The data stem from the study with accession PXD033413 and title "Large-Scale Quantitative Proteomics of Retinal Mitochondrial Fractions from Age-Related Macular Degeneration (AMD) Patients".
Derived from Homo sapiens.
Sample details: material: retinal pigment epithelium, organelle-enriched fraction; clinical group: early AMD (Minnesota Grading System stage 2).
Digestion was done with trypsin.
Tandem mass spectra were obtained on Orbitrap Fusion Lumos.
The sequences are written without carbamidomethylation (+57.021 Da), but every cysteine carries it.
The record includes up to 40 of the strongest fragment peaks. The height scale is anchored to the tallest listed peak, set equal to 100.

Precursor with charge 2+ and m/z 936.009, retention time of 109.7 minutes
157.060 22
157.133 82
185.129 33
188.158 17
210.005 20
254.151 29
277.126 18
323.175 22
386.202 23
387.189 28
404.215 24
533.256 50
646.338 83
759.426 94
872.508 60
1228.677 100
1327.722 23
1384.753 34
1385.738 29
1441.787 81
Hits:
* ALSSAGGVENLILLEQEK: 99%
Modifications: none
Chemical formula: C81H139N21O29
Monoisotopic mass: 1870.0048 Da
Share of listed intensity explained: 83%
Protein: Beta-adducin (ADD2, P35612)
Species: Homo sapiens
Ion assignments: y10 (1228.677) | y6 (759.426) | y5 (646.338) | a2 (157.133) | y13 (1441.787) | y7 (872.508) | y4 (533.256) | y12 (1384.753) | b2 (185.129) | b3-H2O (254.151) | y3-NH3 (387.189) | y3 (404.215) | y3-H2O (386.202)